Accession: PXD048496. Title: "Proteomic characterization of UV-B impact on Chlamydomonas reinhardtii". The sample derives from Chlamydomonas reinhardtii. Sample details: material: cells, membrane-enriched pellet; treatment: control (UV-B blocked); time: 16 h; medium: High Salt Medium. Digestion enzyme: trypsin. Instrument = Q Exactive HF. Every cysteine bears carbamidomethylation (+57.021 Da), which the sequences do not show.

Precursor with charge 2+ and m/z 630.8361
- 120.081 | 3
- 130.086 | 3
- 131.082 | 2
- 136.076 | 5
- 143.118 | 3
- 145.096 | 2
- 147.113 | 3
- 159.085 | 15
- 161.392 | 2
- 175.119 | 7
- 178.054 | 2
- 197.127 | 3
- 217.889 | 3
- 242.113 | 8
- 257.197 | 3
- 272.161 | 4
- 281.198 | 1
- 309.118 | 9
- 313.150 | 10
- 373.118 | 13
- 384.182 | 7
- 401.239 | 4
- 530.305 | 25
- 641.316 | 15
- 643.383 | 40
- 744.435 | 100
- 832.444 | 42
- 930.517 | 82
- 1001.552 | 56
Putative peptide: SATAWTLGQIGR, almost certain
Mods: none
Chemical formula: C55H89N17O17
Error: -3.6 ppm
Matched intensity: 71%
Precursor neutral mass: 1259.658 Da
Residues the ladder does not order: S1-T3, G8-G11
Labelled peaks: 744.435 -> y_7, 930.517 -> y_8, 1001.552 -> y_9, 643.383 -> y_6, 530.305 -> y_5, 313.150 -> b_4-H2O, 242.113 -> b_3-H2O, 175.119 -> y_1, 272.161 -> int TLG, 131.082 -> a_2